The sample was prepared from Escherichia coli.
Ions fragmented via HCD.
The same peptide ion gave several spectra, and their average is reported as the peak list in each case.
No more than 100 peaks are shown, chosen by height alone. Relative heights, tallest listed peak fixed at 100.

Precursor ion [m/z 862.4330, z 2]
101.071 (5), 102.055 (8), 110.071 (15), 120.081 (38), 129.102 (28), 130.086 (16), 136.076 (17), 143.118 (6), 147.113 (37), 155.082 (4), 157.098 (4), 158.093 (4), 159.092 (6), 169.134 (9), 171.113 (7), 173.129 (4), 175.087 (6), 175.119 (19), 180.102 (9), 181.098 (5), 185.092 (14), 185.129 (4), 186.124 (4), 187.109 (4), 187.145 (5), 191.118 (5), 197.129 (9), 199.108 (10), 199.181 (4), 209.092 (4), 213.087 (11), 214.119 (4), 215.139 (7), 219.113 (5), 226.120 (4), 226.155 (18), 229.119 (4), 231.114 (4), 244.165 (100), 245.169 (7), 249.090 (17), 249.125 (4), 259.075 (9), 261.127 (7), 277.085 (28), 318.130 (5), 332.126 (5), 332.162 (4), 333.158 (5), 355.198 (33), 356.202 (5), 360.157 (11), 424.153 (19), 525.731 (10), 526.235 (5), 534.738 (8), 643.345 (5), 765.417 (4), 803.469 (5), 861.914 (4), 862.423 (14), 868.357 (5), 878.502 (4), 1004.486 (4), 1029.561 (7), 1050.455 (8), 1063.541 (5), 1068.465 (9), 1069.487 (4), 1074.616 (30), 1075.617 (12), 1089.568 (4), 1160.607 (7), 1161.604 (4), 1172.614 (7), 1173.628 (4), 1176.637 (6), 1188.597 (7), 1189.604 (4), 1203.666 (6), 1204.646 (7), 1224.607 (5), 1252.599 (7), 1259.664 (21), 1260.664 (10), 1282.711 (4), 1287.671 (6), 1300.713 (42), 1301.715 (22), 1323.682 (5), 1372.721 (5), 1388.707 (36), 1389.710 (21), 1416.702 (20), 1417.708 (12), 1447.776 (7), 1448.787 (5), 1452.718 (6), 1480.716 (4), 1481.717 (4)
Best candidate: M[+15.9949]EFPEPVISIAVEPK with a sodium ion in place of a proton (+21.982 Da) (unlocalised)
Conf.: 99%
Protein: Elongation factor G (fusA, P0A6M8) | Position in protein: 409-423
Ion assignments:
y1+ 147.11
y2+ 244.17
y7+ 765.42
y8+ 878.50
y10+ 1074.62
y11+ 1203.67
y12+ 1300.71
y13+ 1447.78
b2+ 277.09
b3+ 424.15
b13+ 1480.72
y1-H2O+ 129.10
y1-NH3+ 130.09
y2-H2O+ 226.16
y12-H2O+ 1282.71
b2-CH4SO+ 213.09
b2-H2O+ 259.08
b3-CH4SO+ 360.16
b13-CH4SO+ 1416.70
a2+ 249.09
a13+ 1452.72
parent++ 862.42
imm(E) 102.06
imm(F) 120.08
y2+ isotope 245.17
y10+ isotope 1075.62
y12+ isotope 1301.72
b13-CH4SO+ isotope 1417.71
y13+ isotope 1448.79
b13+ isotope 1481.72